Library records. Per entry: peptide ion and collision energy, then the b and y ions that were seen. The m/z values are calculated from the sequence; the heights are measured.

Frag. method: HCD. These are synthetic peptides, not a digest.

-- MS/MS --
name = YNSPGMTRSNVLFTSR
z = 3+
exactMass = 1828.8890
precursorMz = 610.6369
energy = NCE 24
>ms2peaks
[278.114,33] b2
[363.199,2] y3
[365.146,15] b3
[510.267,9] y4
[590.825,7] y10 2+
[604.280,2] b11 2+
[623.351,6] y5
[656.346,3] y11 2+
[684.856,15] y12 2+
[722.420,1] y6
[733.383,100] y13 2+
[776.899,87] y14 2+
[833.920,16] y15 2+

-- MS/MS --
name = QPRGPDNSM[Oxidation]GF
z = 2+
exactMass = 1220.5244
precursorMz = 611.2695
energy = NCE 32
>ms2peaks
[166.086,68] y1
[223.108,100] y2
[370.143,40] y3
[426.702,11] b8 2+
[439.241,3] b4
[457.175,14] y4
[528.730,17] b10 2+
[536.294,5] b5
[651.321,42] b6
[765.364,40] b7
[783.298,4] y7
[840.319,5] y8
[852.396,39] b8
[996.420,6] y9
[999.431,23] b9
[1056.453,12] b10
[1093.473,6] y10

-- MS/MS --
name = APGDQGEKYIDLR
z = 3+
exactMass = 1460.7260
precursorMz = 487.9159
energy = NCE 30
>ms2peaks
[169.097,7] b2
[175.119,6] y1
[288.203,100] y2
[341.146,2] b4
[403.230,12] y3
[404.240,4] y6 2+
[497.272,2] y8 2+
[516.314,16] y4
[561.301,9] y9 2+
[587.772,2] b11 2+
[618.815,6] y10 2+
[647.325,56] y11 2+
[655.268,2] b7
[679.377,24] y5
[695.852,35] y12 2+
[807.472,6] y6
[993.536,6] y8

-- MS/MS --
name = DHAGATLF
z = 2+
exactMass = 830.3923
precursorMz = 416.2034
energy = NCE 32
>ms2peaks
[166.086,100] y1
[253.093,58] b2
[279.170,5] y2
[324.130,33] b3
[380.218,4] y3
[381.152,21] b4
[452.189,34] b5
[553.237,27] b6
[666.321,4] b7